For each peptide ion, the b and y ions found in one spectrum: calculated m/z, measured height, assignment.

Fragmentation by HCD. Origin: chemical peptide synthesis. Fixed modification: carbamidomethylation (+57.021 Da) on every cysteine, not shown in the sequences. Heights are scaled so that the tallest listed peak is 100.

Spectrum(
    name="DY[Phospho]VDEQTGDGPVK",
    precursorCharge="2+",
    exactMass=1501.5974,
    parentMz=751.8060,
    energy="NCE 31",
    peak_mz=[147.113, 343.234, 359.064, 400.255, 458.132, 515.282, 572.304, 573.159, 673.352, 702.202, 801.410, 930.453, 1045.480, 1144.548],
    intensity=[8, 5, 100, 32, 19, 5, 18, 10, 29, 4, 16, 19, 53, 29],
    assignment=["y1", "y3", "b2", "y4", "b3", "y5", "y6", "b4", "y7", "b5", "y8", "y9", "y10", "y11"]
)

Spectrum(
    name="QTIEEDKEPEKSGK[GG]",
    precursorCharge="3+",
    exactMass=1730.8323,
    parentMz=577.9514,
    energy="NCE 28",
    peak_mz=[230.114, 261.156, 318.177, 343.198, 380.203, 405.209, 444.725, 472.240, 487.227, 508.772, 533.304, 566.286, 601.283, 630.807, 662.347, 695.328, 716.310, 736.349, 751.870, 759.400, 802.394, 844.405, 888.442, 973.447, 1016.537],
    intensity=[20, 9, 5, 4, 62, 11, 2, 2, 6, 14, 10, 75, 2, 27, 7, 60, 4, 8, 89, 100, 27, 2, 11, 4, 1],
    assignment=["b2", "y1", "y2", "b3", "y6++", "y3", "y7++", "b4", "b8++", "y8++", "y4", "y9++", "b5", "y10++", "y5", "y11++", "b6", "b13++", "y12++", "y6", "y13++", "b7", "y7", "b8", "y8"]
)

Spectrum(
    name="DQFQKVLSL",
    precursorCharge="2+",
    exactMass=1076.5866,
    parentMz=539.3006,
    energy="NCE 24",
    peak_mz=[132.102, 219.134, 244.093, 332.218, 373.695, 391.161, 417.758, 430.237, 431.286, 473.753, 481.787, 519.220, 559.381, 647.315, 687.440, 746.383, 834.508, 859.467, 946.499],
    intensity=[24, 100, 79, 11, 5, 12, 8, 5, 3, 14, 1, 9, 18, 8, 28, 41, 78, 80, 21],
    assignment=["y1", "y2", "b2", "y3", "b6++", "b3", "y7++", "b7++", "y4", "b8++", "y8++", "b4", "y5", "b5", "y6", "b6", "y7", "b7", "b8"]
)

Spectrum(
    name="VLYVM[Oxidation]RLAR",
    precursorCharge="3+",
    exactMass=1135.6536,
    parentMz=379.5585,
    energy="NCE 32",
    peak_mz=[175.119, 213.160, 246.156, 258.174, 359.240, 381.226, 462.758, 519.300],
    intensity=[56, 25, 6, 6, 19, 25, 100, 50],
    assignment=["y1", "b2", "y2", "y4++", "y3", "y6++", "y7++", "y8++"]
)

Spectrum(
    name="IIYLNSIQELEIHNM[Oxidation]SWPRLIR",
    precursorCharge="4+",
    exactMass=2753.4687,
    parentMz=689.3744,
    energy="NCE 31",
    peak_mz=[175.119, 227.175, 288.203, 327.724, 390.239, 442.568, 560.970, 594.819, 646.672, 663.348, 684.367, 713.377, 719.890, 751.392, 784.412, 785.404, 789.086, 840.954, 843.441, 905.475, 969.504, 1026.046, 1069.562, 1126.584, 1183.126, 1188.631],
    intensity=[13, 65, 3, 3, 20, 3, 5, 10, 11, 19, 14, 25, 19, 36, 34, 3, 20, 37, 26, 42, 100, 25, 30, 43, 8, 3],
    assignment=["y1", "b2", "y2", "y5++", "b3", "y10+++", "y13+++", "y9++", "y15+++", "y10++", "y16+++", "y17+++", "y11++", "y18+++", "y12++", "b19+++", "y19+++", "y13++", "y20+++", "y14++", "y15++", "y16++", "y17++", "y18++", "y19++", "y9"]
)

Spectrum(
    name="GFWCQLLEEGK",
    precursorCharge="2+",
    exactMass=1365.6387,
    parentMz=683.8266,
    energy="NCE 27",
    peak_mz=[147.113, 204.134, 205.097, 333.177, 391.176, 462.219, 488.742, 551.207, 575.304, 581.782, 655.316, 679.266, 688.388, 792.350, 816.446, 905.434, 976.477, 1034.476, 1162.556],
    intensity=[5, 27, 11, 24, 22, 35, 4, 9, 34, 97, 5, 4, 31, 10, 46, 7, 100, 5, 39],
    assignment=["y1", "y2", "b2", "y3", "b3", "y4", "y8++", "b4", "y5", "y9++", "y10++", "b5", "y6", "b6", "y7", "b7", "y8", "b8", "y9"]
)

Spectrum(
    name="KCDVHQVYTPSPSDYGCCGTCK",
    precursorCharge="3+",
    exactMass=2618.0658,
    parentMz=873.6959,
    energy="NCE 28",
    peak_mz=[147.113, 307.143, 384.677, 434.211, 465.213, 515.742, 566.266, 604.212, 625.243, 640.287, 652.739, 658.309, 744.781, 768.346, 785.274, 795.305, 807.865, 842.295, 867.414, 889.396, 1005.359, 1030.477, 1120.386, 1131.525, 1207.418, 1304.470, 1315.610, 1391.502, 1488.555, 1589.603, 1752.666],
    intensity=[4, 9, 54, 50, 8, 38, 45, 5, 16, 24, 100, 16, 53, 20, 13, 21, 7, 43, 38, 5, 46, 32, 26, 63, 29, 86, 13, 16, 70, 12, 5],
    assignment=["y1", "y2", "b6++", "b7++", "y4", "b8++", "b9++", "y10++", "y5", "b5", "y11++", "b11++", "y13++", "b6", "y6", "y14++", "b14++", "y7", "b7", "b15++", "y8", "b8", "y9", "b9", "y10", "y11", "b11", "y12", "y13", "y14", "y15"]
)

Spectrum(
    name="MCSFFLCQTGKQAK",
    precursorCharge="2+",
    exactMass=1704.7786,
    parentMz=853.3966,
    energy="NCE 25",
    peak_mz=[147.113, 218.150, 292.078, 346.208, 379.110, 474.303, 526.179, 531.325, 632.373, 664.345, 673.247, 707.861, 744.825, 760.431, 780.344, 786.331, 787.876, 920.462, 946.362, 1033.546, 1175.468, 1180.614, 1327.683, 1360.585, 1414.715, 1488.643, 1559.680],
    intensity=[19, 25, 65, 22, 35, 7, 15, 28, 31, 12, 16, 54, 10, 28, 10, 19, 46, 100, 6, 74, 5, 67, 28, 6, 52, 17, 12],
    assignment=["y1", "y2", "b2", "y3", "b3", "y4", "b4", "y5", "y6", "y11++", "b5", "y12++", "b12++", "y7", "b13++", "b6", "y13++", "y8", "b7", "y9", "b9", "y10", "y11", "b11", "y12", "b12", "b13"]
)

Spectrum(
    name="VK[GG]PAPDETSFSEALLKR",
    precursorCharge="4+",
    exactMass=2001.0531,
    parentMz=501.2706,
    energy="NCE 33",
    peak_mz=[175.119, 300.713, 303.214, 342.214, 365.235, 408.751, 416.298, 482.285, 498.260, 510.303, 525.801, 529.382, 576.325, 600.419, 640.846, 698.359, 722.383, 729.462, 746.886, 816.494, 851.426, 963.562, 1050.594],
    intensity=[26, 16, 21, 34, 10, 38, 31, 48, 24, 68, 64, 28, 53, 59, 20, 21, 16, 34, 25, 100, 18, 25, 23],
    assignment=["y1", "y5++", "y2", "b2", "y6++", "y7++", "y3", "y8++", "y13+++", "b4", "y9++", "y4", "y10++", "y5", "y11++", "y12++", "b6", "y6", "y13++", "y7", "b7", "y8", "y9"]
)

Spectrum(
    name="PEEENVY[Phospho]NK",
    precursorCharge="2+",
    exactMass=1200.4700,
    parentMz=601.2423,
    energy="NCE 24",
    peak_mz=[147.113, 227.103, 261.156, 356.145, 485.188, 504.185, 599.231, 603.254, 698.299, 717.297, 846.339, 941.329, 975.382, 1055.372, 1104.425],
    intensity=[17, 98, 26, 43, 35, 89, 23, 27, 50, 46, 37, 23, 100, 18, 39],
    assignment=["y1", "b2", "y2", "b3", "b4", "y3", "b5", "y4", "b6", "y5", "y6", "b7", "y7", "b8", "y8"]
)

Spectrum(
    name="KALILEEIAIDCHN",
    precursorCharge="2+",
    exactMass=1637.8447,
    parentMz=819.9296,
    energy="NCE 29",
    peak_mz=[133.061, 200.139, 270.120, 313.223, 426.307, 430.150, 539.392, 545.177, 658.261, 668.434, 729.298, 753.903, 797.477, 842.383, 910.561, 971.425, 981.598, 1094.682, 1100.468, 1209.709, 1213.552, 1326.636],
    intensity=[44, 26, 43, 56, 100, 96, 43, 93, 42, 21, 74, 41, 34, 35, 55, 54, 31, 44, 81, 42, 92, 25],
    assignment=["y1", "b2", "y2", "b3", "b4", "y3", "b5", "y4", "y5", "b6", "y6", "b13++", "b7", "y7", "b8", "y8", "b9", "b10", "y9", "b11", "y10", "y11"]
)

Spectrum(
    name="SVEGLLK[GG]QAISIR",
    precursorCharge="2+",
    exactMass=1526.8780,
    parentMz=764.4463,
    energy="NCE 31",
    peak_mz=[175.119, 187.108, 288.203, 316.150, 373.172, 375.235, 465.280, 486.256, 488.319, 521.822, 559.356, 578.364, 599.340, 606.875, 671.396, 687.415, 720.930, 841.478, 929.553, 969.536, 1040.573, 1042.637, 1153.658, 1155.721, 1212.742, 1240.690, 1341.785, 1353.774],
    intensity=[23, 35, 10, 9, 23, 80, 10, 17, 28, 20, 41, 10, 9, 24, 33, 83, 2, 14, 100, 4, 7, 83, 12, 13, 34, 2, 27, 2],
    assignment=["y1", "b2", "y2", "b3", "b4", "y3", "y7++", "b5", "y4", "y8++", "y5", "y9++", "b6", "y10++", "y11++", "y6", "y12++", "b7", "y7", "b8", "b9", "y8", "b10", "y9", "y10", "b11", "y11", "b12"]
)